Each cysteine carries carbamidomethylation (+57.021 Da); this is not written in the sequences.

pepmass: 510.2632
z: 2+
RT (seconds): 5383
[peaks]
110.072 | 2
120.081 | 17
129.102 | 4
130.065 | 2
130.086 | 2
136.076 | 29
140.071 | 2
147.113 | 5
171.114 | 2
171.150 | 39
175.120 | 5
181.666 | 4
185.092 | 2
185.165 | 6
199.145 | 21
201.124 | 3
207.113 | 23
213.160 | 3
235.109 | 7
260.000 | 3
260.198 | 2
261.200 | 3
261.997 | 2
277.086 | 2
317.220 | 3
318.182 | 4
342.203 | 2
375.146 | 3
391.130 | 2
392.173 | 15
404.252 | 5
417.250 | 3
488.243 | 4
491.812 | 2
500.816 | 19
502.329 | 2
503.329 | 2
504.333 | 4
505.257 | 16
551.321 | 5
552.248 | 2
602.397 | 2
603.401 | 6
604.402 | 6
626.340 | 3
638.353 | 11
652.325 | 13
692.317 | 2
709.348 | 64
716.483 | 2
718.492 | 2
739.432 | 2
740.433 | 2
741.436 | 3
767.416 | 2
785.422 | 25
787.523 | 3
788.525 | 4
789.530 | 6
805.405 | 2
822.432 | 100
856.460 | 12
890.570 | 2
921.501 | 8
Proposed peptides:
- YAFSFSGLK, secure
Modified residues: none; Calculated mass: 1018.5124 Da; Precursor mass error: -0.5 ppm; Bonds covered: 8 of 8; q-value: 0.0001; Species: Mycobacterium tuberculosis; Precursor neutral mass: 1018.512 Da
Annotated peaks: 147.113: y1, 260.198: y2, 317.220: y3, 404.252: y4, 551.321: y5, 638.353: y6, 785.422: y7, 856.460: y8, 235.109: b2, 129.102: y1-H2O, 130.086: y1-NH3, 767.416: y7-H2O, 207.113: a2, 120.081: imm. F, 136.076: imm. Y
Another precursor seems to contribute: VVLGFLGCR/2 at m/z 510.79, with 175.120: y1, 199.145: b2, 392.173: y3, 505.257: y4, 652.325: y5, 709.348: y6, 822.432: y7, 921.501: y8

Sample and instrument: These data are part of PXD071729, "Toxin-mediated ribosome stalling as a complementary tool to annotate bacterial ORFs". Organism: Mycobacterium tuberculosis H37Rv. Protein cleavage by trypsin. Spectrometer: Orbitrap Eclipse.